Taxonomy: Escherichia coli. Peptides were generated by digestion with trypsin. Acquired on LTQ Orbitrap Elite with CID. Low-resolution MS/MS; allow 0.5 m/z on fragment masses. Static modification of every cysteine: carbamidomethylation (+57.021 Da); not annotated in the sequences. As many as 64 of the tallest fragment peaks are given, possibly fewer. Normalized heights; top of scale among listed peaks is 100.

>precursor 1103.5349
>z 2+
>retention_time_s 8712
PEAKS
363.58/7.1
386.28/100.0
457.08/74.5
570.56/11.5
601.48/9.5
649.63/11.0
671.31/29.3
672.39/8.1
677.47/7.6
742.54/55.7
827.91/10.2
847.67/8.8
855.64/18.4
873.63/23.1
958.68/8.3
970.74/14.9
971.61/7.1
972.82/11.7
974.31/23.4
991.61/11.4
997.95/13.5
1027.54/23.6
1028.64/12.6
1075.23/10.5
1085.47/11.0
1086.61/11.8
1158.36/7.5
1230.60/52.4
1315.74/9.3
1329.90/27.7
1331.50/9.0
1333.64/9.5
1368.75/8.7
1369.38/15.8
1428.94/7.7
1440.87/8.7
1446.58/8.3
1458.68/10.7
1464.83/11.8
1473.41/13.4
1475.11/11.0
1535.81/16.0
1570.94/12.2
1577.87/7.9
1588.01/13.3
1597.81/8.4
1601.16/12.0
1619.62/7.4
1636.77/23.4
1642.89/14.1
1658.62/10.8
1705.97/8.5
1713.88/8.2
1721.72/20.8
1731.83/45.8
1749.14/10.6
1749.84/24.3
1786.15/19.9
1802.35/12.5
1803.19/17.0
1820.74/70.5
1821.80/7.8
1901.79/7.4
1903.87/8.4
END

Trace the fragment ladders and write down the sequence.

Precursor record: m/z 1103.5349 | charge 2+ | neutral mass 2205.055 Da.

y series (read from the C-terminus; start 19.018, water plus a proton):
y? 386.28: +367.26 = unidentified residues
y? 457.08: +70.80 = A
y? 570.56: +113.48 = L/I
y? 671.31: +100.75 = T
y? 742.54: +71.23 = A
y? 873.63: +131.09 = M
y? 974.31: +100.68 = T
y? 1230.60: +256.29 = maybe K/Q + K/Q
y? 1329.90: +99.30 = V
y? 1458.68: +128.78 = E
y? 1588.01: +129.33 = E
y? 1658.62: +70.61 = A
From the final y ion to the full peptide (MH+): 547.44 = unidentified residues

b series, N-terminal residue first, counted from a proton (1.007):
b? 1333.64: +1332.63 = unidentified residues
b? 1464.83: +131.19 = M
b? 1535.81: +70.98 = A
b? 1636.77: +100.96 = T
b? 1749.84: +113.07 = L/I
b? 1820.74: +70.90 = A
Spacing between the final b ion and MH+ minus water: 367.31 = unidentified residues

Reading, N- to C-terminus: [547.44 Da]AEEV[256.29 Da]TMATLA[367.26 Da] (unresolved stretches are given as masses). L stands for leucine or isoleucine, which have the same mass.

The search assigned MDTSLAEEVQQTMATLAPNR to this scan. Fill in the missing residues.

Gap 547.44 -> MDTSL (547.231)
Gap 256.29 -> QQ (256.117)
Gap 367.26 -> PNR (367.197)
The whole peptide comes to 2205.041 Da, against 2205.055 measured.

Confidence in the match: 99%
Peak identities: y3 at 386.28, y4 at 457.08, y5 at 570.56, b6-H2O at 601.48, y6 at 671.31, y6 isotope at 672.39, y7 at 742.54, y8 at 873.63, y9 at 974.31, b10-H2O at 1086.61, y11 at 1230.60, b12-H2O at 1315.74, y12 at 1329.90, b12 at 1333.64, y13-H2O at 1440.87, b13-H2O at 1446.58, y13 at 1458.68, b13 at 1464.83, b14 at 1535.81, y14 at 1588.01, b15-NH3 at 1619.62, b15 at 1636.77, y15 at 1658.62, b16-H2O at 1731.83, b16 at 1749.84, b17 at 1820.74, b17 isotope at 1821.80